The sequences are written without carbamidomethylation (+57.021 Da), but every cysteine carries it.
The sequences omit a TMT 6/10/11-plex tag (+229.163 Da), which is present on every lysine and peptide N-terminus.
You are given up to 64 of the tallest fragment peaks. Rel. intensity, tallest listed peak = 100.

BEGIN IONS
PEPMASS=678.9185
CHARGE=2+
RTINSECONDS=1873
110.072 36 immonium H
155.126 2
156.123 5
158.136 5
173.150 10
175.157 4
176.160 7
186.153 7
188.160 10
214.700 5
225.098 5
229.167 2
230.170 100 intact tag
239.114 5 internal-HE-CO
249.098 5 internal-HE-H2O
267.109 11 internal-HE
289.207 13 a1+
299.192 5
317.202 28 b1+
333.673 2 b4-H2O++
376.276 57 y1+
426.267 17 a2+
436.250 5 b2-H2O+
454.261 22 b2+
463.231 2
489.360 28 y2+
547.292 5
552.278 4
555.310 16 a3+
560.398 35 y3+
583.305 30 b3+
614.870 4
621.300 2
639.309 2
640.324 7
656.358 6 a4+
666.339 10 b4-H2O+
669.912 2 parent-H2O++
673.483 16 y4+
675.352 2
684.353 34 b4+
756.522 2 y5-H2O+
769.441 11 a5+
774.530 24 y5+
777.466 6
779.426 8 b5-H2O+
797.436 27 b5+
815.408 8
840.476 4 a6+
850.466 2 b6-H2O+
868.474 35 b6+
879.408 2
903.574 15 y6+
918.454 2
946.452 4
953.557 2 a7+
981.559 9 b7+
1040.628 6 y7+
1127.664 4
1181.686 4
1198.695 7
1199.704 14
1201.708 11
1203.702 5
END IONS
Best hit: SHETLAIK 99%
Modifications: only the fixed ones
Molecular formula: C55[13C]8H107N13[15N]2O17
Calculated mass: 1355.8178 Da
Precursor error: +3.4 ppm
Share of listed intensity explained: 79%
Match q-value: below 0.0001
Organism: Mus musculus
Observed mass: 1355.822 Da
Residues whose order the peaks leave open: none

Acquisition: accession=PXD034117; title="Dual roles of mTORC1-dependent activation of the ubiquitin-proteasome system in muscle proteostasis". This sample is of Mus musculus origin. Recorded for this sample: material: skeletal muscle. enzyme=trypsin. Recorded on Q Exactive HF.